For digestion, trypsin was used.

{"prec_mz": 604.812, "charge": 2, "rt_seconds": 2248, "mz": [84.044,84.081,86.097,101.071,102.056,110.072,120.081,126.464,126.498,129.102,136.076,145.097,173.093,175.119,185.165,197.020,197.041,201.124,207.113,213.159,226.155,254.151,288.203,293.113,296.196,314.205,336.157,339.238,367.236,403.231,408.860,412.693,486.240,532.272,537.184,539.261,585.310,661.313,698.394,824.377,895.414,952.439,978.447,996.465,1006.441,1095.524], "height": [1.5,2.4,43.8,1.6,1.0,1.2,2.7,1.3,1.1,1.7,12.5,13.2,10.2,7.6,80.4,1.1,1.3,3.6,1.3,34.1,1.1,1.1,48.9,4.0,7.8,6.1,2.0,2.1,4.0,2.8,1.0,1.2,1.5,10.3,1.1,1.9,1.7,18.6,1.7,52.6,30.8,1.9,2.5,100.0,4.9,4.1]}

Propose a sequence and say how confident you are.
LVTAYEEDLR, high, 99%

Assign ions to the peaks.
84.044 -> Imm-E-H2O, 86.097 -> Imm-L/I, 102.056 -> Imm-E, 136.076 -> Imm-Y, 145.097 -> int TA-CO, 173.093 -> int TA, 175.119 -> y_1, 185.165 -> a_2, 201.124 -> int VT, 213.159 -> b_2, 288.203 -> y_2, 293.113 -> int YE, 296.196 -> b_3-H2O, 314.205 -> b_3, 336.157 -> int TAY, 367.236 -> b_4-H2O, 403.231 -> y_3, 412.693 -> y_6++, 532.272 -> y_4, 537.184 -> int YEED, 539.261 -> y_9-H2O++, 661.313 -> y_5, 824.377 -> y_6, 895.414 -> y_7, 978.447 -> y_8-H2O, 996.465 -> y_8, 1095.524 -> y_9

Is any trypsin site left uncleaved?
No site was missed.

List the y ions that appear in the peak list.
y1, y2, y3, y4, y5, y6, y7, y8 and y9.